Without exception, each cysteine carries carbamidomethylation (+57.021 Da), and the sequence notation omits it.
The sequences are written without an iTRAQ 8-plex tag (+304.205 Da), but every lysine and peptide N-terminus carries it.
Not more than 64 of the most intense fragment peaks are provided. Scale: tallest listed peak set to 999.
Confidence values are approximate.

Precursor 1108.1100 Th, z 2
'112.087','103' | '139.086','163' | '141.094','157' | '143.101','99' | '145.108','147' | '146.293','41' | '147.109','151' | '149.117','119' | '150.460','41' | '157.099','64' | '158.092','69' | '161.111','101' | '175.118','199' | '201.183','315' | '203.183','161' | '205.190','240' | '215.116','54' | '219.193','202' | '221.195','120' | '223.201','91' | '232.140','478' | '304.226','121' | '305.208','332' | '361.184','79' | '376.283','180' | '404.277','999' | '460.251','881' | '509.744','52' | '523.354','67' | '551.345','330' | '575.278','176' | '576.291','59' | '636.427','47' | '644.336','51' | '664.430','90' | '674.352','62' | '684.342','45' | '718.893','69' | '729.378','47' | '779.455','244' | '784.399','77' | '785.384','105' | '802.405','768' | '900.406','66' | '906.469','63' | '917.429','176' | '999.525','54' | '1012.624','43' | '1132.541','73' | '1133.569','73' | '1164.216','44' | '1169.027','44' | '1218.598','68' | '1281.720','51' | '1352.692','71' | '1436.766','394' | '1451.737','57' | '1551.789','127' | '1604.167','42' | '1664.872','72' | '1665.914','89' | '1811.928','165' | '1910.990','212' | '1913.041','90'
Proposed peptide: VFLDSKDQVDVEGR 99%
Calculated monoisotopic mass: 2214.2106 Da; Error: -2.3 ppm; Backbone bonds with an ion: 12 of 13; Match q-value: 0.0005
Fragment assignments: 404.277 = b1, 460.251 = y4, 802.405 = y7, 232.140 = y2, 1436.766 = y10, 551.345 = b2, 779.455 = b4, 175.118 = y1, 376.283 = a1, 917.429 = y8, 575.278 = y5, 1811.928 = y13, 1551.789 = y11, 785.384 = y7-NH3, 112.087 = imm R-NH3, 664.430 = b3, 361.184 = y3, 784.399 = y7-H2O, 1664.872 = y12, 158.092 = y1-NH3, 718.893 = y10++, 523.354 = a2, 900.406 = y8-NH3, 906.469 = y13++, 674.352 = y6, 215.116 = y2-NH3, 636.427 = a3

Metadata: Sample from Phaeodactylum tricornutum. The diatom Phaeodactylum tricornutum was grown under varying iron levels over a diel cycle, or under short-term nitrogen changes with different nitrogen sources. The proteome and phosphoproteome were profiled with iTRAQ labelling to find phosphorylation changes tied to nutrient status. Conditions of this sample: material: cells. The proteins were cleaved with trypsin. Source instrument: LTQ Orbitrap Velos.